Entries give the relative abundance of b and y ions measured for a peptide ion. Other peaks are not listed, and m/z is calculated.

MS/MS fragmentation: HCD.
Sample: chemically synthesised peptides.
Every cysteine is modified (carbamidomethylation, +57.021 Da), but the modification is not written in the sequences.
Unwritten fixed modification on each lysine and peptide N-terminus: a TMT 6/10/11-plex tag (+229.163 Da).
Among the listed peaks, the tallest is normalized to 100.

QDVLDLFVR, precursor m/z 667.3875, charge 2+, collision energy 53
175.119 79 y1+
274.187 12 y2+
358.229 27 b1+
421.256 6 y3+
473.256 100 b2+
534.340 32 y4+
572.324 31 b3+
649.367 1 y5+
685.408 8 b4+
762.451 1 y6+
800.435 42 b5+
861.519 2 y7+
913.519 1 b6+

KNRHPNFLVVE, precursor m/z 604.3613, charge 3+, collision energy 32
148.060 23 y1+
247.129 26 y2+
294.218 15 b1++
429.290 4 b3++
497.819 7 b4++
546.346 3 b5++
587.428 5 b1+
603.367 14 b6++
676.901 45 b7++
733.443 100 b8++
782.977 74 b9++
832.512 10 b10++

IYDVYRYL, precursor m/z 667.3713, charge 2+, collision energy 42
132.102 2 y1+
295.165 12 y2+
343.254 31 b1+
451.266 7 y3+
506.318 13 b2+
520.292 10 b6++
614.330 6 y4+
621.345 100 b3+
713.398 38 y5+
720.413 30 b4+
828.425 5 y6+
883.476 9 b5+
991.488 10 y7+

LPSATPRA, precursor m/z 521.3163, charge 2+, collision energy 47
246.156 4 y2+
343.209 28 y3+
343.254 100 b1+
444.257 8 y4+
515.294 8 y5+
527.339 25 b3+
598.376 40 b4+
602.326 12 y6+
699.378 58 y7+